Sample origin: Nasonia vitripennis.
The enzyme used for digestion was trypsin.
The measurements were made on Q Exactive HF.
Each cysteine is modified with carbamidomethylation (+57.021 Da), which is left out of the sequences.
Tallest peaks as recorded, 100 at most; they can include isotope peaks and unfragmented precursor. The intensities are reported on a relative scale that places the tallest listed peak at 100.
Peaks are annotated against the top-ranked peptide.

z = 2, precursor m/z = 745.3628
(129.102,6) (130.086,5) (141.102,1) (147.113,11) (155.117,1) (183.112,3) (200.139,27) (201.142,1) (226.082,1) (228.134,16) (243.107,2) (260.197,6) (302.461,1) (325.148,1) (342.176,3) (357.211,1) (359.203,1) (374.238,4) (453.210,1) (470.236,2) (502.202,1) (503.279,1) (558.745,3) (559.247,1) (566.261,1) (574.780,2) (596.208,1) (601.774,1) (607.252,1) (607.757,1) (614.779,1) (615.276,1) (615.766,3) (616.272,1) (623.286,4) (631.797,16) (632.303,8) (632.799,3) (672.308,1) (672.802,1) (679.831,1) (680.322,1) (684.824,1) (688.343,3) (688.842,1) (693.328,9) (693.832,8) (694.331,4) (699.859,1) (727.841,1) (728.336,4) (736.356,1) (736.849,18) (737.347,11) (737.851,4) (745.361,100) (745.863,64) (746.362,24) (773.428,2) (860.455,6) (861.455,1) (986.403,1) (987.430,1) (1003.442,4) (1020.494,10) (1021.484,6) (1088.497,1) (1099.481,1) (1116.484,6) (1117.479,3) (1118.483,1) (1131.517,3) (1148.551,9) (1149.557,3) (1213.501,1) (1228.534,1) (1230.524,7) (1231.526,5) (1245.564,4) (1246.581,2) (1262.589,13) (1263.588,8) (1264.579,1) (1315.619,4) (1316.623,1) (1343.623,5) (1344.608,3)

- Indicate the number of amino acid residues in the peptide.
  Its length is 12 residues.

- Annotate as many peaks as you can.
  - y1, 147.11
- y2, 260.20
- y3, 374.24
- y4, 503.28
- y6, 773.43
- y7, 860.46
- y8, 1020.49
- y9, 1148.55
- y9^2, 574.78
- y10, 1262.59
- y10^2, 631.80
- y11^2, 688.34
- b2, 228.13
- b3, 342.18
- b4, 470.24
- b8, 987.43
- b9, 1116.48
- b9^2, 558.75
- b10, 1230.52
- b10^2, 615.77
- b11, 1343.62
- b11^2, 672.31
- y1-18, 129.10
- y1-17, 130.09
- y3-17, 357.21
- y9-17, 1131.52
- y9-17^2, 566.26
- y10-17, 1245.56
- y10-17^2, 623.29
- y11-17^2, 679.83
- b3-17, 325.15
- b4-17, 453.21
- b10-17, 1213.50
- b10-17^2, 607.25
- a2, 200.14
- a11, 1315.62
- parent-18^2, 736.36
- parent-17^2, 736.85
- parent^2, 745.36
- int NQ, 243.11
- a2 iso1, 201.14
- b9^2 iso1, 559.25
- b10-17^2 iso1, 607.76
- b10^2 iso1, 616.27
- y10^2 iso1, 632.30
- y11^2 iso1, 688.84
- parent-17^2 iso1, 737.35
- parent-17^2 iso2, 737.85
- parent^2 iso1, 745.86
- parent^2 iso2, 746.36
- y7 iso1, 861.46
- b9 iso1, 1117.48
- b9 iso2, 1118.48
- y9 iso1, 1149.56
- b10 iso1, 1231.53
- y10 iso1, 1263.59
- a11 iso1, 1316.62

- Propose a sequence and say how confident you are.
  NLNQCSNRENIK [98%]

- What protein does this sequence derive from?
  Apolipophorins (100120378, A0A7M7G5E8), residues 185 to 196.

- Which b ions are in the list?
  b2, b3, b4, b8, b9, b10 and b11.

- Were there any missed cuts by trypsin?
  1, after R8.